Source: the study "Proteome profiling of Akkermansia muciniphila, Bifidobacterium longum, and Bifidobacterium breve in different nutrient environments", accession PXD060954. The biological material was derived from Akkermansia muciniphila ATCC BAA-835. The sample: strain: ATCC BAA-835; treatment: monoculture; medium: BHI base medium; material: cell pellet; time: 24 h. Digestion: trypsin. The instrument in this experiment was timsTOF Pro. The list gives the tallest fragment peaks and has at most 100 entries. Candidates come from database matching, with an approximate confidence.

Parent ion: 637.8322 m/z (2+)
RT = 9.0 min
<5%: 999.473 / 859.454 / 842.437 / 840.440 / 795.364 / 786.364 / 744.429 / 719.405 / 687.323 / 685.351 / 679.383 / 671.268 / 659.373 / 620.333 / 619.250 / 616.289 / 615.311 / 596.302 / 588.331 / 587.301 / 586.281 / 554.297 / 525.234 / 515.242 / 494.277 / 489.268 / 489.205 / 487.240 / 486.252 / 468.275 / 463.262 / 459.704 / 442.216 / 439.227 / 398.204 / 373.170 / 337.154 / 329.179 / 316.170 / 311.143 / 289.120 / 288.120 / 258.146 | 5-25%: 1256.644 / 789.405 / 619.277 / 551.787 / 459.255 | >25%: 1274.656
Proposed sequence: TADKAEAVGDAVK
Probability: 0.99
Elemental formula: C53H91N15O21 | Precursor error: -1.2 ppm | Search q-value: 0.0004 | Protein: Late embryogenesis abundant protein (Amuc_0882, B2UQI0) | Location: 95-107 | Species: Akkermansia muciniphila | Precursor neutral mass: 1273.650 Da
Marked peaks:
mz,ion
288.120,b3
398.204,b4-H2O
459.255,a5
487.240,b5
489.268,y5
494.277,y10(2+)
515.242,b11(2+)
551.787,y11(2+)
587.301,y12(2+)
588.331,y6
616.289,b6
659.373,y7
687.323,b7
842.437,y9-NH3
859.454,y9
1274.656,precursor